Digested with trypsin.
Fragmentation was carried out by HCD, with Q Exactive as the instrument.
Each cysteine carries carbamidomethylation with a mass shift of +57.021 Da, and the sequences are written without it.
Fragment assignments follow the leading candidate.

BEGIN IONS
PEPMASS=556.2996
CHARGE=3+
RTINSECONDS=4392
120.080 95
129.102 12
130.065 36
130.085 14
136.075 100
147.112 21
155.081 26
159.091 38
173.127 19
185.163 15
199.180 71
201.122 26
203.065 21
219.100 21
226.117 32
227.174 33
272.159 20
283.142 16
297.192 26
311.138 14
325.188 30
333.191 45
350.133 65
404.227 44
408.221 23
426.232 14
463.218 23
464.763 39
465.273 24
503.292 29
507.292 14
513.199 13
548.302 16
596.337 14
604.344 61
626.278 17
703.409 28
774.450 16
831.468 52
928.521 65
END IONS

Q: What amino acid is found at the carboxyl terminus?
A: Lysine (K)

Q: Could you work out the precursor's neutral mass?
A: Multiplying (m/z − 1.00728) by 3 gives a neutral mass of 1665.877 Da.

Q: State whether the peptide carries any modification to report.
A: No.

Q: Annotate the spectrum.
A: y1+ = 147.112; y2+ = 333.191; y3+ = 404.227; y4+ = 503.292; y5+ = 604.344; y6+ = 703.409; y7+ = 774.450; y8+ = 831.468; y9+ = 928.521; y9++ = 464.763; b2+ = 227.174; y1-H2O+ = 129.102; y1-NH3+ = 130.085; a2+ = 199.180; PG internal = 155.081; IS-CO internal = 173.127; IS internal = 201.122; SD internal = 203.065; PGA internal = 226.117; AVT internal = 272.159; FY-CO internal = 283.142; FY internal = 311.138; PGAV internal = 325.188; SDF internal = 350.133; PGAVT internal = 426.232; ISDF internal = 463.218; SDFY internal = 513.199; imm(F) = 120.080; imm(Y) = 136.075; imm(W) = 159.091

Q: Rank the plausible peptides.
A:
1. LISDFYPGAVTVAWK (prob. 99%)

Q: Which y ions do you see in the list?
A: y1, y2, y3, y4, y5, y6, y7, y8 and y9.

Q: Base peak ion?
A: The peak at m/z 136.075 comes from imm(Y), that is, the immonium ion of tyrosine.